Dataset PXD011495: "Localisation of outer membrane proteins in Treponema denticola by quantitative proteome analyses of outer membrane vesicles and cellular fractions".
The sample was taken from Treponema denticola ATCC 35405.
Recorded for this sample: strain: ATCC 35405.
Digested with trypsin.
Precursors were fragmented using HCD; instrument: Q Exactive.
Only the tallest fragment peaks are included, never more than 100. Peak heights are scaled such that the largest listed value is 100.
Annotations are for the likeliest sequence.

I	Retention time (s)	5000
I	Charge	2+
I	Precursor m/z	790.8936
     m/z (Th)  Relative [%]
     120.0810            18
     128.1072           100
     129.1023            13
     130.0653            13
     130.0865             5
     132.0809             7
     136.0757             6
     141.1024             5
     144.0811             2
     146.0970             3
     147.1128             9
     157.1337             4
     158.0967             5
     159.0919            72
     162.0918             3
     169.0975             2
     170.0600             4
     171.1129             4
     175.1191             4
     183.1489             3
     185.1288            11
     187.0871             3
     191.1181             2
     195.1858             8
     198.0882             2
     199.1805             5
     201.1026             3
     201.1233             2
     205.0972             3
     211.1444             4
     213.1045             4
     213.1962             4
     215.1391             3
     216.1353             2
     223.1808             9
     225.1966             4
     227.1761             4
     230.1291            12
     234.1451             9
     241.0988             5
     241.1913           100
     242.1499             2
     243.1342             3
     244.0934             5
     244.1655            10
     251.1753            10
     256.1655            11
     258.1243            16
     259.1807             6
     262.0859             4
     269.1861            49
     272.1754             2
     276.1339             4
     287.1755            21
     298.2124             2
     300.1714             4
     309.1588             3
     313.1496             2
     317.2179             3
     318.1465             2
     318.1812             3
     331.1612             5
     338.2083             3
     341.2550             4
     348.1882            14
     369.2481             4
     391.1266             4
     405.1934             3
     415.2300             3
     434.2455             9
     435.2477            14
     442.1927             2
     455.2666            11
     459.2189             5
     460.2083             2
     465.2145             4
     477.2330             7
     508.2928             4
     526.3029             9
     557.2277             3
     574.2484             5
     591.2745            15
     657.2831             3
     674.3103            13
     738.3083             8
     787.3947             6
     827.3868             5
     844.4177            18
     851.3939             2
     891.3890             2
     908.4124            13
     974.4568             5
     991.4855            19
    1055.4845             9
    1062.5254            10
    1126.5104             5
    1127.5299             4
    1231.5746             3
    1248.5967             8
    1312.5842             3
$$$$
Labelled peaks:
y1 +K	147.1128
y2 +S	234.1451
y3 +N	348.1882
y4 +E	477.2330
y5 +N	591.2745
y6 +M(ox)	738.3083
y7 +L	851.3939
y8 +G	908.4124
y9 +F	1055.4845
b2 +(ac)-LI	269.1861
b3 +W	455.2666
b4 +A	526.3029
y1-H2O	129.1023
y1-NH3	130.0865
y2-H2O	216.1353
y3-NH3	331.1612
y4-H2O	459.2189
y4-NH3	460.2083
y5-NH3	574.2484
y6-CH4SO	674.3103
y7-CH4SO	787.3947
y8-CH4SO	844.4177
y8-NH3	891.3890
y9-CH4SO	991.4855
y10-CH4SO	1062.5254
y11-CH4SO	1248.5967
b2-H2O	251.1753
b4-H2O	508.2928
a1	128.1072
a2	241.1913
internal GL	171.1129
internal FG	205.0972
internal WA-CO	230.1291
internal NE	244.0934
internal WA	258.1243
internal M(ox)N	262.0859
internal IW-CO	272.1754
internal AFG	276.1339
internal IW	300.1714
internal GLM(ox)	318.1465
internal FGL	318.1812
internal M(ox)NE	391.1266
internal WAF	405.1934
internal FGLM(ox)	465.2145
imm. F	120.0810
imm. W	159.0919
Plausible peptides:
#1 (ac)-LIWAFGLM(ox)NENSK [80%]